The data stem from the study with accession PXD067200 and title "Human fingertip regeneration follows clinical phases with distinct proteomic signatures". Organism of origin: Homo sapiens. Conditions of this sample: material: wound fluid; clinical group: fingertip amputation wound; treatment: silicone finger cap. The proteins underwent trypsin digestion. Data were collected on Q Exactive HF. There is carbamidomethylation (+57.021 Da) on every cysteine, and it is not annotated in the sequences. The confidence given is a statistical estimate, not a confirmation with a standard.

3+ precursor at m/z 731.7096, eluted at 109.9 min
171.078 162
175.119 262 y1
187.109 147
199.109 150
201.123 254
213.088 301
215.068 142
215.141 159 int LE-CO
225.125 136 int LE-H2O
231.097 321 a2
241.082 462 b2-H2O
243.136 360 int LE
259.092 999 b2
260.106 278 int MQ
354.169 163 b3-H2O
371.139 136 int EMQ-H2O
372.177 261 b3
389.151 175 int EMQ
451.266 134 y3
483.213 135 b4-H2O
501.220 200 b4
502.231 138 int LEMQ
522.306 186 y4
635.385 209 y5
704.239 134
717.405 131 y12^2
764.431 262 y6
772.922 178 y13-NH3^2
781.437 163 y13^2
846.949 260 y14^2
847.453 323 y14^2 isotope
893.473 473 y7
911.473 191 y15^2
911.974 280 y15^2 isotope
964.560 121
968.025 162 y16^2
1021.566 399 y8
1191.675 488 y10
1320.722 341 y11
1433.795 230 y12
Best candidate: [Acetyl]-TDLEMQIEGLKEELAYLR
Probability correct: 0.85
Alternative assignments: none of these (prob. 0.15)
Modifications: acetylation on the N-terminus
Share of listed intensity explained: 86%
Bond coverage: 14 of 17
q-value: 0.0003
Protein's organism: Homo sapiens
Measured neutral mass: 2192.107 Da
Order not shown by the fragments: T1-D2, G9-L10, Y16-L17